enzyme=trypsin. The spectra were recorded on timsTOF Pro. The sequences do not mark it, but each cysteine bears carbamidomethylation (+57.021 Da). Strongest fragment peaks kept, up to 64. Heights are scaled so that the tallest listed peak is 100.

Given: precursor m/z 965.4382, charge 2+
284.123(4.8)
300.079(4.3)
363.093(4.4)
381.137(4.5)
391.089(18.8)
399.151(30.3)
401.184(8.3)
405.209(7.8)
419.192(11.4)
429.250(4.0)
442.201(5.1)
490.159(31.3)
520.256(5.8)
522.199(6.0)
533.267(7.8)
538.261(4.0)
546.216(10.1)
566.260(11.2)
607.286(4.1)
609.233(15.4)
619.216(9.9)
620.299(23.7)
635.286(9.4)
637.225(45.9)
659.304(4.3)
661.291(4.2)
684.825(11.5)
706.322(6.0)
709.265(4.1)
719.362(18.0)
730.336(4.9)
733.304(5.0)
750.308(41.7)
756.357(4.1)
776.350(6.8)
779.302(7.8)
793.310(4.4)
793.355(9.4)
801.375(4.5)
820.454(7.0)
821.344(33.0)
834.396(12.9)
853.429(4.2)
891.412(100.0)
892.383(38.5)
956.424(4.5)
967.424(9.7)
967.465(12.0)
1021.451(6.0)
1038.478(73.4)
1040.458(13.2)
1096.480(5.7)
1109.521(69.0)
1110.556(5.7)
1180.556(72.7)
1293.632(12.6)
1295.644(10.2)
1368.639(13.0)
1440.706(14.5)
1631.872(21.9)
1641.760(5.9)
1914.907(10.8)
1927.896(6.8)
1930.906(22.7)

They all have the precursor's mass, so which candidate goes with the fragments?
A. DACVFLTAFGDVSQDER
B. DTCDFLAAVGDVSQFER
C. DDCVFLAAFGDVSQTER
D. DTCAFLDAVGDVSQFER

C fits best. The matched b and y ions number 2 for A, 0 for B, 18 for C and 0 for D.

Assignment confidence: very strong
What each peak is: 363.09 -> a_3; 391.09 -> b_3; 405.21 -> y_3; 419.19 -> internal FGDV; 490.16 -> b_4; 520.26 -> internal CVFL; 522.20 -> internal DCVF; 533.27 -> y_4; 609.23 -> a_5; 619.22 -> b_5-H2O; 620.30 -> y_5; 637.23 -> b_5; 719.36 -> y_6; 750.31 -> b_6; 793.36 -> a_7; 821.34 -> b_7; 834.40 -> y_7; 891.41 -> y_8; 892.38 -> b_8; 956.42 -> precursor-H2O^2; 1021.45 -> b_9-H2O; 1038.48 -> y_9; 1096.48 -> b_10; 1109.52 -> y_10; 1180.56 -> y_11; 1293.63 -> y_12; 1440.71 -> y_13